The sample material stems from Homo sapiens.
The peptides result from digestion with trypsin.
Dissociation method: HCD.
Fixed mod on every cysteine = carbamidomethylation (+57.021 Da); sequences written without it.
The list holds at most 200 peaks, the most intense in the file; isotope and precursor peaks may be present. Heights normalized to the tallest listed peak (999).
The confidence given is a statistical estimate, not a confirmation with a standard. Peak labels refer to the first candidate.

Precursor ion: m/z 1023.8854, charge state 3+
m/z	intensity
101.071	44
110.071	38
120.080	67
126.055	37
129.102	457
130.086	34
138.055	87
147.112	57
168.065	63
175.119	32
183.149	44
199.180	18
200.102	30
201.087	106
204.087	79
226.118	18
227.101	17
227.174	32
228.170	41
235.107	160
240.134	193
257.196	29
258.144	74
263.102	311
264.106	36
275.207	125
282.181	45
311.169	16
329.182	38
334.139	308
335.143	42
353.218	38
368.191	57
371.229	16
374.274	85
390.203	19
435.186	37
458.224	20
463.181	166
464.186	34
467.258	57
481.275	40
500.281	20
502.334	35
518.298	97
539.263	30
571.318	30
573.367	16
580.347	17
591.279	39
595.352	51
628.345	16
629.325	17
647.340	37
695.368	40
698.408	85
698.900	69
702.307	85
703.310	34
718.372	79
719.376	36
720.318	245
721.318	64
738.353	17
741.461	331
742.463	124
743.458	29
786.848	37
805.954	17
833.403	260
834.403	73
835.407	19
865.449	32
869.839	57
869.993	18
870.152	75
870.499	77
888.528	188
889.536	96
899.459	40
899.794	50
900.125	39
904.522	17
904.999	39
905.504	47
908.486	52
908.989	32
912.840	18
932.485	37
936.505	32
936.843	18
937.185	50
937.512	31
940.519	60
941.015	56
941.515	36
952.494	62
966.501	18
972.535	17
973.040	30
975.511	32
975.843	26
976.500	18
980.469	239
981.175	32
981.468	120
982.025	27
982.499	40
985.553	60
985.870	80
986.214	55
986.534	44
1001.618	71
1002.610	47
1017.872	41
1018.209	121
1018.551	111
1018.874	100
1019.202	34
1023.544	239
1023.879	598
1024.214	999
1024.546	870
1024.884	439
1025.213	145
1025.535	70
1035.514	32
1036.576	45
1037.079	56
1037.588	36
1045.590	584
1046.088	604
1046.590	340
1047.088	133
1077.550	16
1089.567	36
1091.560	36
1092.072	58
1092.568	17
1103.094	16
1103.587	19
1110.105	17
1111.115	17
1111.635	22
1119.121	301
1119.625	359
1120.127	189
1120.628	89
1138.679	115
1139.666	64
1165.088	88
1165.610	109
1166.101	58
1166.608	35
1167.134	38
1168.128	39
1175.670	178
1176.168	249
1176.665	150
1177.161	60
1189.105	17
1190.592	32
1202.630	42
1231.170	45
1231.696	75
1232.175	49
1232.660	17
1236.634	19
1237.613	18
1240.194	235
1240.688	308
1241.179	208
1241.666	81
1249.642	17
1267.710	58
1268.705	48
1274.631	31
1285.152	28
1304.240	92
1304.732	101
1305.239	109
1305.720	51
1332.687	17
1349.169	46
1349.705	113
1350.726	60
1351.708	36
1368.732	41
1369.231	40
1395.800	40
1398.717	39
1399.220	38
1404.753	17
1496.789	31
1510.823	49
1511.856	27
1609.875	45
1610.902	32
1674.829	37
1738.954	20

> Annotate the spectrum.
mz,ion
147.11,y1 +K
275.21,y2 +K
374.27,y3 +V
502.33,y4 +Q
573.37,y5 +A
741.46,y7 +PA
371.23,y7++
888.53,y8 +F
1001.62,y9 +L
1138.68,y10 +H
1267.71,y11 +E
1395.80,y12 +K
698.41,y12++
1510.82,y13 +D
905.00,y16++ +AQV
940.52,y17++ +A
1045.59,y19++ +PI
1119.12,y20++ +F
1175.67,y21++ +L
1240.19,y22++ +E
1304.24,y23++ +K
912.84,y24+++ +E
263.10,b2 +DF
334.14,b3 +A
463.18,b4 +E
591.28,b5 +K
720.32,b6 +E
833.40,b7 +L
980.47,b8 +F
539.26,b9++ +P
1190.59,b10 +I
1332.69,b12 +AA
1674.83,b15 +QVD
966.50,b17++ +KE
1091.56,b19++ +HL
1165.09,b20++ +F
129.10,y1-H2O
130.09,y1-NH3
257.20,y2-H2O
1036.58,y19-H2O++
1110.11,y20-H2O++
1231.17,y22-H2O++
702.31,b6-H2O
235.11,a2
435.19,a4
1017.87,prec-H2O+++
1018.21,prec-NH3+++
1023.88,prec+++
200.10,internal AQ
201.09,internal AE
228.17,internal VK
240.13,internal PAA
258.14,internal EK
282.18,internal PIA
311.17,internal AEK-H2O
329.18,internal AEK
353.22,internal PIAA
368.19,internal PAAQ
390.20,internal ELF
458.22,internal AEKE
467.26,internal PAAQV
481.28,internal PIAAQ
518.30,internal KELF
580.35,internal PIAAQV
595.35,internal PAAQVK
101.07,immonium Q
110.07,immonium H
120.08,immonium F
264.11,b2 M+1
335.14,b3 M+1
464.19,b4 M+1
703.31,b6-H2O M+1
721.32,b6 M+1
742.46,y7 M+1
834.40,b7 M+1
835.41,b7 M+2
889.54,y8 M+1
905.50,y16++ M+1
941.02,y17++ M+1
941.52,y17++ M+2
981.47,b8 M+1
1018.55,prec-NH3+++ M+1
1024.21,prec+++ M+1
1024.55,prec+++ M+2
1024.88,prec+++ M+3
1037.08,y19-H2O++ M+1
1037.59,y19-H2O++ M+2
1046.09,y19++ M+1
1046.59,y19++ M+2
1047.09,y19++ M+3
1119.63,y20++ M+1
1120.13,y20++ M+2
1120.63,y20++ M+3
1176.17,y21++ M+1
1176.67,y21++ M+2
1177.16,y21++ M+3
1240.69,y22++ M+1
1241.18,y22++ M+2
1268.71,y11 M+1
1304.73,y23++ M+1
1305.24,y23++ M+2

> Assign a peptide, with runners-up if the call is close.
DFAEKELFPIAAQVDKEHLFPAAQVKK [99%]